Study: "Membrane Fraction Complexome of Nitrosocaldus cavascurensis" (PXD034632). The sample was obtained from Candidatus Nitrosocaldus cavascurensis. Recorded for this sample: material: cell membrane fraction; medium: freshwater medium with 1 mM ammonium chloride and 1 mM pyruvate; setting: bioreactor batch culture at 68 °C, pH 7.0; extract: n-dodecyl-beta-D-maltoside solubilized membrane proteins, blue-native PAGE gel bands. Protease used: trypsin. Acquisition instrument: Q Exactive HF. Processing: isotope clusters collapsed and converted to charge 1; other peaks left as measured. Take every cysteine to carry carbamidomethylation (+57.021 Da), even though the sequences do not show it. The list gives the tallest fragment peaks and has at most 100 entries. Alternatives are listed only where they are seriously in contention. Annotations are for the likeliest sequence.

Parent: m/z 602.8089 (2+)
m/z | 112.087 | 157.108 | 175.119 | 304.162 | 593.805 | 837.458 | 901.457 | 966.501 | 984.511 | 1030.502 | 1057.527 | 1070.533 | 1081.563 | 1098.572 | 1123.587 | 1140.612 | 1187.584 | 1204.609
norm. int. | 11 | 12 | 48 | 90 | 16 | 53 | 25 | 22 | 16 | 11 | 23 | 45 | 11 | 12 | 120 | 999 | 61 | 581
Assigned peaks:
mz,ion
175.119,y1
304.162,y2
901.457,b7
1030.502,b8
157.108,y1-H2O
984.511,y8-CH4SO
837.458,b7-CH4SO
966.501,b8-CH4SO
593.805,precursor-H2O²⁺
1204.609,precursor
112.087,Imm-R-NH3
What it could be:
- RQNLM(+15.99)LEER - 90%
Modifications: oxidation on M5
Formula: C48H85N17O17S
Monoisotopic mass: 1203.6030 Da
Mass error: +0.2 ppm
Share of listed intensity explained: 41%
Protein match: Putative subtilase family protein (NCAV_0189, A0A2K5AP55)
Residues: 865-873
Species: Candidatus Nitrosocaldus
Observed mass: 1203.603 Da
Residues the ladder does not order: R1-E7